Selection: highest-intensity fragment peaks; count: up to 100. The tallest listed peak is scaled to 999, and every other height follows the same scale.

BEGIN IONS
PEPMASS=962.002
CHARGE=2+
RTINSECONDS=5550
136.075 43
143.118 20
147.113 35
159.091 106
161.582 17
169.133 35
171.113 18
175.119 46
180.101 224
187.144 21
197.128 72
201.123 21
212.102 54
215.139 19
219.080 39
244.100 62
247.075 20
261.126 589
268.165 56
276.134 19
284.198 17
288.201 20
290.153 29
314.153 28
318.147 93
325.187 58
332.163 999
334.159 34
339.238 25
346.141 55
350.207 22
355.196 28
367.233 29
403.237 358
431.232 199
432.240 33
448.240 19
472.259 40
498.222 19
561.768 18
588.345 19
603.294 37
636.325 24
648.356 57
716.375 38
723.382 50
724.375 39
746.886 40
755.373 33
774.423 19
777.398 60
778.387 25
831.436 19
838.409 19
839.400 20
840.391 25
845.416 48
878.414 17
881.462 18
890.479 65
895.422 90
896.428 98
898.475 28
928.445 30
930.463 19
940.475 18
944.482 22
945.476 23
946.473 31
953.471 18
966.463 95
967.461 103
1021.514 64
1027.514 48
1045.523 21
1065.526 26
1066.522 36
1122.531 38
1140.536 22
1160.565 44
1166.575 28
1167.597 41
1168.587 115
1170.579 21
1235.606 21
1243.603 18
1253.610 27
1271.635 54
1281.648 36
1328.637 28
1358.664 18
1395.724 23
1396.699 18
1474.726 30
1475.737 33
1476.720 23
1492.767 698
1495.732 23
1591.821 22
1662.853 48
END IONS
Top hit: LM[+15.9949]AVPNLFMLETVDSVK
Chance of being right: 0.99
Chemical formula: C86H143N19O26S2; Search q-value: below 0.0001; Source protein: Pyridoxal phosphate homeostasis protein (PLPBP, O94903); Position in protein: 105-121
Annotated peaks:
147.113	y1
448.240	y4
648.356	y6
777.398	y7
890.479	y8
1021.514	y9
1168.587	y10
1395.724	y12
1492.767	y13
746.886	y13 2+
1591.821	y14
1662.853	y15
261.126	b2
332.163	b3
431.232	b4
197.128	b2-CH4SO
268.165	b3-CH4SO
314.153	b3-H2O
367.233	b4-CH4SO
1358.664	b12-H2O
403.237	a4
143.118	int(AV-CO)
171.113	int(AV)
201.123	int(TV)
212.102	int(PN)
219.080	int(M[+15.9949]A)
318.147	int(M[+15.9949]AV)
325.187	int(PNL)
603.294	int(PNLFM)
716.375	int(PNLFML)

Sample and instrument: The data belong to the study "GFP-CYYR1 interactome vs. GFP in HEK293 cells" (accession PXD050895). The sample is from Homo sapiens. GFP-Trap pull-down from transfected HEK293 lysates, on-bead trypsin/LysC digestion, C18 StageTip desalting; nanoLC (50 cm C18, 91 min gradient) on Q Exactive HF-X, data-dependent top-20 HCD, label-free quantification. Sample details: strain: HEK293; material: cell lysate; extract: GFP-Trap affinity pull-down. Enzyme used for proteolysis: trypsin. These are HCD spectra acquired on Q Exactive HF-X.